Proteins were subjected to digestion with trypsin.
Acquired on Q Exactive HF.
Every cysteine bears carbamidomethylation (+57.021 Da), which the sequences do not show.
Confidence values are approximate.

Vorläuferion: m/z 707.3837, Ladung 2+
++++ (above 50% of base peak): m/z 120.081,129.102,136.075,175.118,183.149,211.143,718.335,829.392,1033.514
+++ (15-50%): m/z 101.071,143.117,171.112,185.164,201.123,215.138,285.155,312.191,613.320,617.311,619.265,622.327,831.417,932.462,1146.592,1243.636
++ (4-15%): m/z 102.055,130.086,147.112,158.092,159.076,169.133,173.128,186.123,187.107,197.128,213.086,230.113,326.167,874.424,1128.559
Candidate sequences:
1. AVPLTTLVEEADR - 99%
Modifications: none
Elemental formula: C61H104N16O22
Calculated mass: 1412.7511 Da
Matched intensity: 42%
Bond coverage: 8 of 12
Observed mass: 1412.753 Da
Order taken from the database: A1-V2, E9-D12
Peak labels: y9+ (1033.514), y1+ (175.118), y6+ (718.335), y11+ (1243.636), a2+ (143.117), y8+ (932.462), y11++ (622.327), y11-H2O++ (613.320), b2+ (171.112), y10+ (1146.592), y7+ (831.417), y5+ (619.265), int. PLT (312.191), Imm-E (102.055), y1-NH3+ (158.092)